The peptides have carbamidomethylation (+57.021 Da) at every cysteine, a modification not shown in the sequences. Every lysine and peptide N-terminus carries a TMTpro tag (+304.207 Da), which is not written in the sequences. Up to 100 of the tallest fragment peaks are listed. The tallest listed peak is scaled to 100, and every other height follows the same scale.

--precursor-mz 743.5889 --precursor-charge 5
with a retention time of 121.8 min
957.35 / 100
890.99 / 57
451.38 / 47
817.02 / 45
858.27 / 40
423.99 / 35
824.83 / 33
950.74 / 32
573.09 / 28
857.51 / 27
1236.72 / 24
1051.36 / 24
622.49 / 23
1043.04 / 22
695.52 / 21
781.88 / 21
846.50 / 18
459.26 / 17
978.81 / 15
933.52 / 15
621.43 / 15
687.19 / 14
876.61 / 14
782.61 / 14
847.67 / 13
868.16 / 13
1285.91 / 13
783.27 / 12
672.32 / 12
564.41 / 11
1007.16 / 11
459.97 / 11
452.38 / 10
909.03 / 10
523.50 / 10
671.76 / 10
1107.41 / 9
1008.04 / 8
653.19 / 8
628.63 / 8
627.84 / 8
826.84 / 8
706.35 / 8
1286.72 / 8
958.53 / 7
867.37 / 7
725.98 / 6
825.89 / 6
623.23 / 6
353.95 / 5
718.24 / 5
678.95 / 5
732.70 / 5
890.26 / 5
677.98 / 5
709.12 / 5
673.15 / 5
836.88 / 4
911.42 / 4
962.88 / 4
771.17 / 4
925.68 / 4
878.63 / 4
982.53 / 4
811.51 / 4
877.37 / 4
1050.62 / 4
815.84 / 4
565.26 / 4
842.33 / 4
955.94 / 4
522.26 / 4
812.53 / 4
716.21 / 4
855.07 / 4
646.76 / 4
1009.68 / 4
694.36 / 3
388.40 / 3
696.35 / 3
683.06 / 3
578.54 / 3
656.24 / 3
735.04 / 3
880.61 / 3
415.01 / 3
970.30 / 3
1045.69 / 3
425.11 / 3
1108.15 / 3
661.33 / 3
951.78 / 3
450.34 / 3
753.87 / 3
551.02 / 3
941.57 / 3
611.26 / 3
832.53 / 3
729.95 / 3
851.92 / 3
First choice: FMEYPHFPPLSTFGGAEEEVVQAPQGIK
Confidence in the match: 99%
Runners-up: none close
Elemental formula: C160[13C]14H259N35[15N]4O48S; Theoretical neutral mass: 3712.9097 Da; Intensity explained: 29%; Cleavages seen: 14 of 27; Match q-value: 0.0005; Protein: LBH domain containing 1 (Lbhd1, A0A087WPA0); Organism: Mus musculus; Stretches of unproven order: F1-L10, S11-T12, F13-G14, A16-E17, P24-Q25
Fragment matches: y5^2 423.99, y1 451.38, y6^2 459.26, y7^2 523.50, y2 564.41, y8^2 573.09, y3 621.43, y9^2 622.49, y10^2 687.19, b3-H2O 694.36, b10^2 782.61, y5 846.50, b4-H2O 857.51, b12^2 876.61, b14^2 978.81, b15^2 1007.16, y7 1045.69, b17^2 1107.41, b20^2 1285.91

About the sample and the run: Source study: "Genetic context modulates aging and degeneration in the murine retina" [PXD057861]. Material from Mus musculus was analysed. Experimental condition: material: retina; mixed conditions: nine mouse strains at 4, 12 and 18 months, both sexes, plus pooled carrier channel. For digestion, trypsin was used. The measurements used Orbitrap Eclipse as the mass spectrometer and CID for fragmentation. Fragment m/z values are accurate only to about 0.5.